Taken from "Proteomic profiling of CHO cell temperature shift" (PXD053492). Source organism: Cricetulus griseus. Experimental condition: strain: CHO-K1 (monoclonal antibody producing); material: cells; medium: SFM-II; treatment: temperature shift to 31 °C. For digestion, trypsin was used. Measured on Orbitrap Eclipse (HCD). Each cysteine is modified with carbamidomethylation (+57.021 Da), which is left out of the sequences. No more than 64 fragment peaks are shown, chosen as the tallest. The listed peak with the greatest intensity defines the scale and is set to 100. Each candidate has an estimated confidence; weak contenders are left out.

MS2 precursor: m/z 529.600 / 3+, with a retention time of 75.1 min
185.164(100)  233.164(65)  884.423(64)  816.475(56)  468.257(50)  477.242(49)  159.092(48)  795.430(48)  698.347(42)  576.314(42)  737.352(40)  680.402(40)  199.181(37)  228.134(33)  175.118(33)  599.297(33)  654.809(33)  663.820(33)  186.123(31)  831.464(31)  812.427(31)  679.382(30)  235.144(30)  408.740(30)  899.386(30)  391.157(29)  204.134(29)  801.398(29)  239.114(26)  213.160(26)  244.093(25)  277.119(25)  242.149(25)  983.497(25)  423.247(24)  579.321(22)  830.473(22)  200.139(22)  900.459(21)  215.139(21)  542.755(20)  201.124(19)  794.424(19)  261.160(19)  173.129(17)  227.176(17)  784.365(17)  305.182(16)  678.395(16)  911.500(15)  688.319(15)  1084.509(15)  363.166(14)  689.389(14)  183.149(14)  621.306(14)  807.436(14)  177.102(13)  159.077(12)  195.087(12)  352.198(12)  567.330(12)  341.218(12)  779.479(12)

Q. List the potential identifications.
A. LFELGKDYMNATGK
Chance of being right: 0.99
Alternatives: none

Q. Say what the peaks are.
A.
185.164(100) [?]  233.164(65) [a2]  884.423(64) [?]  816.475(56) [?]  468.257(50) [?]  477.242(49) [?]  159.092(48) [?]  795.430(48) [?]  698.347(42) [?]  576.314(42) [?]  737.352(40) [y13^2+]  680.402(40) [?]  199.181(37) [?]  228.134(33) [?]  175.118(33) [?]  599.297(33) [y11^2+]  654.809(33) [y12-H2O^2+]  663.820(33) [y12^2+]  186.123(31) [y2-H2O]  831.464(31) [?]  812.427(31) [?]  679.382(30) [?]  235.144(30) [?]  408.740(30) [?]  899.386(30) [y8]  391.157(29) [?]  204.134(29) [y2]  801.398(29) [?]  239.114(26) [?]  213.160(26) [?]  244.093(25) [?]  277.119(25) [?]  242.149(25) [?]  983.497(25) [?]  423.247(24) [?]  579.321(22) [?]  830.473(22) [?]  200.139(22) [?]  900.459(21) [?]  215.139(21) [?]  542.755(20) [y10^2+]  201.124(19) [?]  794.424(19) [?]  261.160(19) [b2]  173.129(17) [?]  227.176(17) [?]  784.365(17) [y7]  305.182(16) [y3]  678.395(16) [?]  911.500(15) [?]  688.319(15) [?]  1084.509(15) [y10]  363.166(14) [?]  689.389(14) [?]  183.149(14) [?]  621.306(14) [y6]  807.436(14) [?]  177.102(13) [?]  159.077(12) [?]  195.087(12) [?]  352.198(12) [?]  567.330(12) [?]  341.218(12) [?]  779.479(12) [?]

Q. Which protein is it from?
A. Nicotinamide-nucleotide adenylyltransferase (Nmnat1, A0A9J7K2S8), residues 75 to 88.

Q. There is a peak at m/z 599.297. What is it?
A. That peak, m/z 599.297, is y11^2+: the last 11 residues (LGKDYMNATGK), charge 2+.

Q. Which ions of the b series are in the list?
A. b2.

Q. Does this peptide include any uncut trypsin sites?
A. Count: 1. Location: after K6.